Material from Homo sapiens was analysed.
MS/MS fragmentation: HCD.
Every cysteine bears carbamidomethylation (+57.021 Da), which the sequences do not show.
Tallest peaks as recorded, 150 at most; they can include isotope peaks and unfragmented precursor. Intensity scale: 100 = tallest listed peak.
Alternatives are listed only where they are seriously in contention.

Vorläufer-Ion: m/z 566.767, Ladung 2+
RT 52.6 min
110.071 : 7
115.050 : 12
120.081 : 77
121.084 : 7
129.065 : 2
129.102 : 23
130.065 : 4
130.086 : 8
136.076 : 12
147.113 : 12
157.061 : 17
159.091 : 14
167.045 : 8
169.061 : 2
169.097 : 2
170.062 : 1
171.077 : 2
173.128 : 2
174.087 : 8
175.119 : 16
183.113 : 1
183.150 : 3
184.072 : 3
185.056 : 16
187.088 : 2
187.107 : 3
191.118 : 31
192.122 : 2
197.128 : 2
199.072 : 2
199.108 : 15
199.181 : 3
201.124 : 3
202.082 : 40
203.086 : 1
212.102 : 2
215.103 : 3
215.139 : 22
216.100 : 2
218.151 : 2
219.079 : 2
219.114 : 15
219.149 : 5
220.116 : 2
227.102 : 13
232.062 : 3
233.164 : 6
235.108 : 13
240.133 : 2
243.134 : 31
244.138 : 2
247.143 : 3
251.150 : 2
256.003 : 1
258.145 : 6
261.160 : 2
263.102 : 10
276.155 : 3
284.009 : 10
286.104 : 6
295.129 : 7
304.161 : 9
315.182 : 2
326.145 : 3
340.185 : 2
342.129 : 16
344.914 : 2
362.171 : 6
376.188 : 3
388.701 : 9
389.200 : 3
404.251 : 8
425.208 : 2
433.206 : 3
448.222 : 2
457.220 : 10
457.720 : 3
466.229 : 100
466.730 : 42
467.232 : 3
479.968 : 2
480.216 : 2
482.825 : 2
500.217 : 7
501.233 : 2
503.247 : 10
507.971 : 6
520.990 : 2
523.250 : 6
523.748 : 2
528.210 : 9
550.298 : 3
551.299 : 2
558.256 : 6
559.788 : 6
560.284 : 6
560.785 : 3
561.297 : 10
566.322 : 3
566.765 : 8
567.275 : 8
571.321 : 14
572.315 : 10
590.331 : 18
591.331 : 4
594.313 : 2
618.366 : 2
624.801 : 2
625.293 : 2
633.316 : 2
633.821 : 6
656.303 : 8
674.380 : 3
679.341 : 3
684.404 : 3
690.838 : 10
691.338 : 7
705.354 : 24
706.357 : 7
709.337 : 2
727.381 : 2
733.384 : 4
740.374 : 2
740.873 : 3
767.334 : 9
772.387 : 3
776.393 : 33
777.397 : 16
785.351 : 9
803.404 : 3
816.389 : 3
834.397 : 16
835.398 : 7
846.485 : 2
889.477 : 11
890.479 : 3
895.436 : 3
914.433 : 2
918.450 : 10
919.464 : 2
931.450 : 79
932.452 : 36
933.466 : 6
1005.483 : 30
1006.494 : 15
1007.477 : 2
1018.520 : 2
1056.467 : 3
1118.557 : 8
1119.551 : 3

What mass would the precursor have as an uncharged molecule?
A neutral mass of 1131.519 Da follows from (m/z − 1.00728) × 2.

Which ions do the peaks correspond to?
y1 +K 147.113
y2 +E 276.155
y3 +K 404.251
y4 +W 590.331
y5 +D 705.354
y6 +E 834.397
y7 +P 931.450
y7(2+) 466.229
y8(2+) +N 523.250
b2 +SN 202.082
y1-H2O 129.102
y1-NH3 130.086
y2-H2O 258.145
y4-H2O 572.315
y6-H2O 816.389
y7-NH3 914.433
y7-H2O(2+) 457.220
b2-H2O 184.072
b2-NH3 185.056
a2 174.087
precursor-NH3(2+) 558.256
precursor(2+) 566.765
internal-PED 342.129
internal-PEDW 528.210
internal-PEDWK 656.303
internal-PEDWKE 785.351
Imm-W 159.091
b2 isotope 203.086
y7-H2O(2+) isotope 457.720
y7(2+) isotope 466.730
y7(2+) 2nd isotope 467.232
y8(2+) isotope 523.748
y4 isotope 591.331
y5 isotope 706.357
y6 isotope 835.398
y7 isotope 932.452

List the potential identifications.
#1 SNPEDWKEK | very high

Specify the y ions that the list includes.
y1, y2, y3, y4, y5, y6, y7 and y8.

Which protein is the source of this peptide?
Procollagen-lysine,2-oxoglutarate 5-dioxygenase 1 (PLOD1, Q02809), residues 525 to 533.